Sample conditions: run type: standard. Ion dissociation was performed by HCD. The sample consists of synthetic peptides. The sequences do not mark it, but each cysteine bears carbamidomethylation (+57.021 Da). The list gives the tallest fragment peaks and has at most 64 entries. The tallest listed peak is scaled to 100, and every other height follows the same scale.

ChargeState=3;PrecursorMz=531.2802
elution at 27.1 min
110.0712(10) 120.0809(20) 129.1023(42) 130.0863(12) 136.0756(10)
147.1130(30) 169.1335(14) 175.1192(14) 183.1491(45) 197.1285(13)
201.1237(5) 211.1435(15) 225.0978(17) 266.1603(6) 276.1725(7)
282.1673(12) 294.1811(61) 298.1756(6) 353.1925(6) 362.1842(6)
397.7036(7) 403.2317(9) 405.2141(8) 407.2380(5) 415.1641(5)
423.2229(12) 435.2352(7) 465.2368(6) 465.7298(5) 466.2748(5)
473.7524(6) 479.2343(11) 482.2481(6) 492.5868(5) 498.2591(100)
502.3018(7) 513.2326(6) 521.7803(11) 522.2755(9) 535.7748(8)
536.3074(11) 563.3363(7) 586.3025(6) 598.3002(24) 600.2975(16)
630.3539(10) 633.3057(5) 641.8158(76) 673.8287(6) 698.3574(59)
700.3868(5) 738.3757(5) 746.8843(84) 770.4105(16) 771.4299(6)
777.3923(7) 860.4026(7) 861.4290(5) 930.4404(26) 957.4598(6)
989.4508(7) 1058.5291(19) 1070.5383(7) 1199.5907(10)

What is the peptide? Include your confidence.
VPISHKCAYIEFK (0.99)

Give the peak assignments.
y1 147.1130, y2 294.1811, y3 423.2229, y4 536.3074, y6 770.4105, y7 930.4404, y8 1058.5291, y9++ 598.3002, y10++ 641.8158, y11++ 698.3574, y12++ 746.8843, y12+++ 498.2591, b2 197.1285, y1-H2O 129.1023, y1-NH3 130.0863, y2-H2O 276.1725, y3-H2O 405.2141, y10-NH3++ 633.3057, y12-NH3++ 738.3757, a2 169.1335, int(PI-CO) 183.1491, int(IS) 201.1237, int(PI) 211.1435, int(SH) 225.0978, int(HK) 266.1603, int(PIS) 298.1756, int(SHK) 353.1925, int(PISH) 435.2352, int(ISHK) 466.2748, imm H 110.0712, imm F 120.0809, imm Y 136.0756